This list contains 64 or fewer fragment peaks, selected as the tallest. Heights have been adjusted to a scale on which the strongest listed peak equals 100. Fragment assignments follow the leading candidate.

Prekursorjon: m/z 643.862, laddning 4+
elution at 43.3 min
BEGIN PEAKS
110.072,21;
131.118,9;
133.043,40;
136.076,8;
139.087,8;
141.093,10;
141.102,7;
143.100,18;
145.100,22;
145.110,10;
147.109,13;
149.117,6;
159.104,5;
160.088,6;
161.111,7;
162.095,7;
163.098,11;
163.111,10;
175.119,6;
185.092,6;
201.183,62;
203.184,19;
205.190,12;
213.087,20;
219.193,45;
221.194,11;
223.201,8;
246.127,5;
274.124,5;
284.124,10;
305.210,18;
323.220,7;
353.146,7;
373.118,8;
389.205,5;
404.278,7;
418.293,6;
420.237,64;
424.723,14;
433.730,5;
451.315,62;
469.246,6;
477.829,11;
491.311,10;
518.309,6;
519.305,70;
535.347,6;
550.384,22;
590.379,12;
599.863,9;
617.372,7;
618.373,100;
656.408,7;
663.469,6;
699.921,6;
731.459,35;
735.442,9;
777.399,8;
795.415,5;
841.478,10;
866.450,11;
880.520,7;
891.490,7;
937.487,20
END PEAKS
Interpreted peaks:
- imm(C(cam)), 133.043
- int(PD-CO), 185.092
- int(PD), 213.087
- int(PDA), 284.124
- intact tag, 305.210
- int(C[Carbamidomethyl]PD), 373.118
- b1, 420.237
- y1, 451.315
- y3++, 477.829
- a2, 491.311
- b2, 519.305
- y4++, 535.347
- a3, 590.379
- y5++, 599.863
- b3, 618.373
- y6++, 656.408
- y7++, 699.921
- b4, 731.459
- y8++, 735.442
- y10++, 841.478
- b5, 891.490
Candidate: [iTRAQ8plex]-DVVIC[Carbamidomethyl]PDASLEDAK[iTRAQ8plex]K[iTRAQ8plex]
Conf.: 99%
Modifications: an iTRAQ 8-plex tag on the N-terminus, carbamidomethylation on C5, an iTRAQ 8-plex tag on K14 and an iTRAQ 8-plex tag on K15; Elemental formula: C91[13C]21H190N27[15N]3O35S; Intensity explained: 51%; Backbone bonds with an ion: 12 of 14; Protein match: Parkinson disease protein 7 (PARK7, Q99497); Residues: 49-63; Protein's organism: Homo sapiens; Neutral mass: 2571.419 Da
Probable co-eluting peptide: [iTRAQ8plex]-STSGGTAALGC[Carbamidomethyl]LVK[iTRAQ8plex] (3+, m/z 644.03): y2 550.384, y3 663.469, b6 795.415, b7 866.450, y5 880.520, b8 937.487

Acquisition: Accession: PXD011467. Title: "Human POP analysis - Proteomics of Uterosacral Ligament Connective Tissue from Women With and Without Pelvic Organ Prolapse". The sample comes from Homo sapiens. The study looks for proteins that differ in uterosacral ligament connective tissue between women with pelvic organ prolapse and control women. Tissue from four prolapse patients and four controls was labelled with iTRAQ, and the labelled samples were pooled and analysed together; candidates were checked by western blot. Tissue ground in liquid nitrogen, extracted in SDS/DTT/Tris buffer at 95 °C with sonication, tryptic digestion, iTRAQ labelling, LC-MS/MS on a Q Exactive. The sample: material: uterosacral ligament connective tissue. Digestion of the proteins employed trypsin. Spectrometer: Q Exactive.